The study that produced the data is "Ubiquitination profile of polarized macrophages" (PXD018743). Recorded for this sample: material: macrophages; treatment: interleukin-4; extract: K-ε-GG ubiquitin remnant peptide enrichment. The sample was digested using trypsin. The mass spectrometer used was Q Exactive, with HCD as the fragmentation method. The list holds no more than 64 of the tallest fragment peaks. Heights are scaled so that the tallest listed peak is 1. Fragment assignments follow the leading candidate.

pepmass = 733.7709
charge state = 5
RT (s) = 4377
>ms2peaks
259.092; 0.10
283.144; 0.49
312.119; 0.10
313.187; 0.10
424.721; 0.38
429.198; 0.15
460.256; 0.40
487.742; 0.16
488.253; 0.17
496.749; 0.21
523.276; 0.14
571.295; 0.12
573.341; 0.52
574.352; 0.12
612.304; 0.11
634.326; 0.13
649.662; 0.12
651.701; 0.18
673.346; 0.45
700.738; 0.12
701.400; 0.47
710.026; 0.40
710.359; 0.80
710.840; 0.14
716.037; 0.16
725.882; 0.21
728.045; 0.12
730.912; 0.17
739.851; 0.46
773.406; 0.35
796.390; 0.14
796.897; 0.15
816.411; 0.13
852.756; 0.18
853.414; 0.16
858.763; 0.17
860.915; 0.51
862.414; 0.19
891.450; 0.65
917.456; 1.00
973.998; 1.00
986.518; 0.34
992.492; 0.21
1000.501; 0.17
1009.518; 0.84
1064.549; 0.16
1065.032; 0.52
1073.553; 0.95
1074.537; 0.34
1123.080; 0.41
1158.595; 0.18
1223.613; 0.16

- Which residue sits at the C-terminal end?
  R, that is, arginine.

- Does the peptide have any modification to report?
  Yes, namely oxidation on M2 and oxidation on M7.

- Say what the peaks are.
    973.998 y16²⁺
  917.456 y15²⁺
  1073.553 y18²⁺
  1009.518 y17²⁺
  573.341 b5
  1065.032 y18-NH3²⁺
  860.915 y14²⁺
  701.400 b6
  739.851 y12²⁺
  673.346 y17³⁺
  1123.080 y19²⁺
  460.256 b4
  424.721 b7²⁺
  1074.537 b10-NH3
  496.749 b9²⁺
  992.492 b9
  1158.595 y20²⁺
  858.763 y22³⁺
  488.253 y8²⁺
  1000.501 y17-H2O²⁺
  1064.549 y18-H2O²⁺
  716.037 y18³⁺
  487.742 b9-H2O²⁺
  796.897 y13²⁺+i
  429.198 internal VEEA
  796.390 y13²⁺
  710.840 b13²⁺
  649.662 y16³⁺
  313.187 internal QAL
  259.092 internal EE

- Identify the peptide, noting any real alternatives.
  1. KM[Oxidation]ALIQM[Oxidation]GSVEEAVQALIELHNHDLGENHHLR, probability 0.99

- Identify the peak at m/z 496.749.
  m/z 496.749 is due to b9²⁺, that is, the first 9 residues (KMALIQMGS), charge 2+.

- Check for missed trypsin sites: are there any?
  It contains 1, located after K1.

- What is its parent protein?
  Polypyrimidine tract-binding protein 1 (Ptbp1, P17225), residues 516 to 547.

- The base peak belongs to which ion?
  The peak at m/z 973.998 belongs to y16²⁺, i.e. the last 16 residues (LIELHNHDLGENHHLR), charge 2+.